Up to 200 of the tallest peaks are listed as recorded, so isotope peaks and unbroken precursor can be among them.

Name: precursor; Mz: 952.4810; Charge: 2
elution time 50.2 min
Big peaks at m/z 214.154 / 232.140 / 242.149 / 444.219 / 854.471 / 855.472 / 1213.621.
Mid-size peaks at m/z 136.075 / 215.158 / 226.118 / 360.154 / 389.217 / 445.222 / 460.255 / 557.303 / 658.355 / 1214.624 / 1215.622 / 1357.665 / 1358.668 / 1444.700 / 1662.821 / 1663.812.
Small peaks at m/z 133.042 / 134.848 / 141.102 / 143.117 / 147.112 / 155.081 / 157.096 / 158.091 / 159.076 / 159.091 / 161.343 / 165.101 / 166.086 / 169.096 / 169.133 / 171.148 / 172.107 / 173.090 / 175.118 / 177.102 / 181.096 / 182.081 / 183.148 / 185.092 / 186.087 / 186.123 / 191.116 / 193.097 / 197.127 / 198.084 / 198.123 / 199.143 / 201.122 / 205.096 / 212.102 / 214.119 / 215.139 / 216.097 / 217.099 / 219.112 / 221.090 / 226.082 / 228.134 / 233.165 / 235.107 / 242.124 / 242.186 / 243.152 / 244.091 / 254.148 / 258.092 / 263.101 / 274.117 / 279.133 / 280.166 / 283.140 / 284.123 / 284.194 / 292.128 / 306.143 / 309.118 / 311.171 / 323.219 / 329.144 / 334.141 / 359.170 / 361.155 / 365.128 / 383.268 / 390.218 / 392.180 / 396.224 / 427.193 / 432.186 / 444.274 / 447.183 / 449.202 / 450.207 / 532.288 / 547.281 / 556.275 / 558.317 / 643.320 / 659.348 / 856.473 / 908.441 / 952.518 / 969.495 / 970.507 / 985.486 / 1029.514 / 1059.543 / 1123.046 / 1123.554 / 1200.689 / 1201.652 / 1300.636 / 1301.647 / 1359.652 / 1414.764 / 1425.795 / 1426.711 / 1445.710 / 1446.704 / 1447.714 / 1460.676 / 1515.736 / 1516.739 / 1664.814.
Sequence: (+57.02)-AIFASGSPFDPVTLPDGR
Estimated confidence: favoured, 70%
Annotated peaks:
- a2, 214.154
- y8, 854.471
- b2, 242.149
- y2, 232.140
- y4, 444.219
- y11, 1213.621
- y8+i, 855.472
- b3, 389.217
- y11+i, 1214.624
- y13, 1357.665
- y4+i, 445.222
- y14, 1444.700
- b4, 460.255
- y16, 1662.821
- y6, 658.355
- a2+i, 215.158
- int. PFD, 360.154
- y13+i, 1358.668
- y11+2i, 1215.622
- y5, 557.303
- y16+i, 1663.812
- int. PV-CO, 169.133
- y15, 1515.736
- y12, 1300.636
- y15+i, 1516.739
- y8+2i, 856.473
- y14+i, 1445.710
- y16+2i, 1664.814
- b2+i, 243.152
- y12+i, 1301.647
- b3+i, 390.218
- y9, 969.495
- int. PFD+i, 361.155
- y14+3i, 1447.714
- y1, 175.118
- int. PV, 197.127
- y14+2i, 1446.704
- int. FAS, 306.143
- int. SP, 185.092
- int. SPFD, 447.183
- int. FA, 219.112
- y4-NH3, 427.193
- b5, 547.281
- int. SGSP, 329.144
- y9+i, 970.507
- int. VT, 201.122
- int. PFDPV, 556.275
- int. ASG-H2O, 198.084
- int. AS, 159.076
- int. FA-CO, 191.116
- int. FD, 263.101
- int. ASG, 216.097
- int. TL, 215.139
- int. SP-CO, 157.096
- int. FD-CO, 235.107
- y1-NH3, 158.091

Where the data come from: Proteins were proteolysed with trypsin. Fragmentation mode: HCD.